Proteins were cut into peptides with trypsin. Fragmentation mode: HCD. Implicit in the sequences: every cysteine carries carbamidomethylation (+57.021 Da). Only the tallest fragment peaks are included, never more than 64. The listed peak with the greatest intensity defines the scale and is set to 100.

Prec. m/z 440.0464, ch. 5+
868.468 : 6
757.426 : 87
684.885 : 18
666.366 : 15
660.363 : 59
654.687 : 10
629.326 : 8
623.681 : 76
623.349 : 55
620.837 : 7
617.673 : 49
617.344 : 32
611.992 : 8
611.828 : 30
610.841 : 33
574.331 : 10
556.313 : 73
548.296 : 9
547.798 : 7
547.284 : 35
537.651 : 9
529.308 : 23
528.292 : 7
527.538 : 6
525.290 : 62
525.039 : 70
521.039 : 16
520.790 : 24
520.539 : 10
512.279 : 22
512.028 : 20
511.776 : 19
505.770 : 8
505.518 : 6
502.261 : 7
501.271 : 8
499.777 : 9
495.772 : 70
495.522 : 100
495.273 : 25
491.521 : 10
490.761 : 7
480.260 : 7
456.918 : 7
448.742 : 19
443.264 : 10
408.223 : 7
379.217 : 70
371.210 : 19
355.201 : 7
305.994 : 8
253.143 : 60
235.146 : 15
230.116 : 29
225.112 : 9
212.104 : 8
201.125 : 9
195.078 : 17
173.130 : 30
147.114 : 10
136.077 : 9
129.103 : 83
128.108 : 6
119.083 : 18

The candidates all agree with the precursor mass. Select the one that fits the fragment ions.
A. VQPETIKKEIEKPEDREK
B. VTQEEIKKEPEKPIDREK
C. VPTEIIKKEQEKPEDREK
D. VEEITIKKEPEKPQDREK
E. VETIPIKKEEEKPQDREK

Selected: B, VTQEEIKKEPEKPIDREK. Count the b and y ions that match: 2 for A, 14 for B, 2 for C, 2 for D and 2 for E.

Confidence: very high
Assigned peaks: 757.43 y6, 129.10 y1-H2O, 623.68 y15(3+) M+1, 556.31 y9(2+), 379.22 y6(2+), 253.14 y6(3+), 660.36 y5, 623.35 y15(3+), 547.28 y4, 611.83 y10-H2O(2+), 173.13 a2, 371.21 y9(3+), 684.89 y11(2+), 147.11 y1, 443.26 y7(2+), 548.30 y9-NH3(2+) M+1, 201.13 b2, 547.80 y9-NH3(2+), 355.20 internal KEP, 456.92 y11(3+), 620.84 y10(2+)